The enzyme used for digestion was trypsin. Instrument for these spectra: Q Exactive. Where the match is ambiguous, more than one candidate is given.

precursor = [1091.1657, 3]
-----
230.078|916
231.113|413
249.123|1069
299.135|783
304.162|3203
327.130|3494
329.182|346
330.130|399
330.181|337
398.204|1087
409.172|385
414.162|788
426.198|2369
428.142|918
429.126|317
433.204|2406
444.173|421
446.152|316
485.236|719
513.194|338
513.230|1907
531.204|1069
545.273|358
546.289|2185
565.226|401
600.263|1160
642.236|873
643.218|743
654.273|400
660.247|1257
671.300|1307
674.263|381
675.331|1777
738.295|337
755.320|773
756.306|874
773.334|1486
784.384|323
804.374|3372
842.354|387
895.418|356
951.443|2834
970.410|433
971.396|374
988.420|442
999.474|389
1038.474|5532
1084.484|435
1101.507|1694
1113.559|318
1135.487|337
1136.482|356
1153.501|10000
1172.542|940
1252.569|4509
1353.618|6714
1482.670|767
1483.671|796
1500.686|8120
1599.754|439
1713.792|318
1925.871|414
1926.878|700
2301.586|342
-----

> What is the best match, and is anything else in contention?
DVDNSELSQIASSPDNVFTVDSFEELEER 99%

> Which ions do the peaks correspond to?
304.16: y2
433.20: y3
546.29: y4
675.33: y5
804.37: y6
951.44: y7
1038.47: y8
1153.50: y9
1252.57: y10
1353.62: y11
1500.69: y12
1599.75: y13
1713.79: y14
1925.87: y16
330.13: b3
444.17: b4
531.20: b5
660.25: b6
773.33: b7
988.42: b9
1101.51: b10
1172.54: b11
1135.49: y9-H2O
1136.48: y9-NH3
1482.67: y12-H2O
1483.67: y12-NH3
513.19: b5-H2O
642.24: b6-H2O
643.22: b6-NH3
755.32: b7-H2O
756.31: b7-NH3
842.35: b8-H2O
970.41: b9-H2O
971.40: b9-NH3
1084.48: b10-NH3
230.08: DN internal
231.11: FT-H2O internal
249.12: FT internal
327.13: PDN internal
329.18: LSQ internal
414.16: SPDN internal
426.20: PDNV internal
446.15: DNSE internal
1926.88: y16+i

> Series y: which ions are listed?
y2, y3, y4, y5, y6, y7, y8, y9, y10, y11, y12, y13, y14 and y16.

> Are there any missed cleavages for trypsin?
None.